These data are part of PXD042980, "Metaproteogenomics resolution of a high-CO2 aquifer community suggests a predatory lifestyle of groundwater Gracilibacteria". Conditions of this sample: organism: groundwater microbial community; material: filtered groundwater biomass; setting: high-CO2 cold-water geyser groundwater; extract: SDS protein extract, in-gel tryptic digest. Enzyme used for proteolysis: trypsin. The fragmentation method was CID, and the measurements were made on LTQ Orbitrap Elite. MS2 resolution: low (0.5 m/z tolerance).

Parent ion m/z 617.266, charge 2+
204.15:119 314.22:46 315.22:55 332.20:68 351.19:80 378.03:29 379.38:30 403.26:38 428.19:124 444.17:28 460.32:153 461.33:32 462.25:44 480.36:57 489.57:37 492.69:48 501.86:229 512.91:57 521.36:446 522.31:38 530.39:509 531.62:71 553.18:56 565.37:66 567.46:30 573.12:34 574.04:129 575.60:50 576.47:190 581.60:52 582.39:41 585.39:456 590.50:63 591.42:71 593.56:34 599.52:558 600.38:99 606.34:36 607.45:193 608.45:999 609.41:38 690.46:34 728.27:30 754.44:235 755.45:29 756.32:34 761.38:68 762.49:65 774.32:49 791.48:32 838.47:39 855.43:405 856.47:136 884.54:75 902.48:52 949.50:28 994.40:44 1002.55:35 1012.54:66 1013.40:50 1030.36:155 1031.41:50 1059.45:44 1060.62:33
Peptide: ASGYTM[Oxidation]M[Oxidation]GAQGK
Posterior probability: 0.99
Chemical formula: C49H80N14O19S2; Cleavages seen: 7 of 11; Measured neutral mass: 1232.517 Da; Order taken from the database: A1-Y4, G11-K12
Assignments:
204.15 119 y2
314.22 46 y3-H2O
315.22 55 y3-NH3
332.20 68 y3
351.19 80 a4
378.03 29 unassigned
379.38 30 unassigned
403.26 38 y4
428.19 124 y8++
444.17 28 unassigned
460.32 153 y5
461.33 32 y5 iso1
462.25 44 b5-H2O
480.36 57 b5
489.57 37 unassigned
492.69 48 unassigned
501.86 229 unassigned
512.91 57 unassigned
521.36 446 unassigned
522.31 38 unassigned
530.39 509 unassigned
531.62 71 unassigned
553.18 56 unassigned
565.37 66 unassigned
567.46 30 unassigned
573.12 34 unassigned
574.04 129 unassigned
575.60 50 unassigned
576.47 190 unassigned
581.60 52 unassigned
582.39 41 unassigned
585.39 456 unassigned
590.50 63 unassigned
591.42 71 unassigned
593.56 34 unassigned
599.52 558 unassigned
600.38 99 unassigned
606.34 36 unassigned
607.45 193 y6
608.45 999 precursor-H2O++
609.41 38 unassigned
690.46 34 unassigned
728.27 30 unassigned
754.44 235 y7
755.45 29 y7 iso1
756.32 34 b7-H2O
761.38 68 unassigned
762.49 65 unassigned
774.32 49 b7
791.48 32 unassigned
838.47 39 y8-NH3
855.43 405 y8
856.47 136 y8 iso1
884.54 75 unassigned
902.48 52 b9
949.50 28 unassigned
994.40 44 unassigned
1002.55 35 unassigned
1012.54 66 b10-H2O
1013.40 50 unassigned
1030.36 155 b10
1031.41 50 b10 iso1
1059.45 44 a11
1060.62 33 unassigned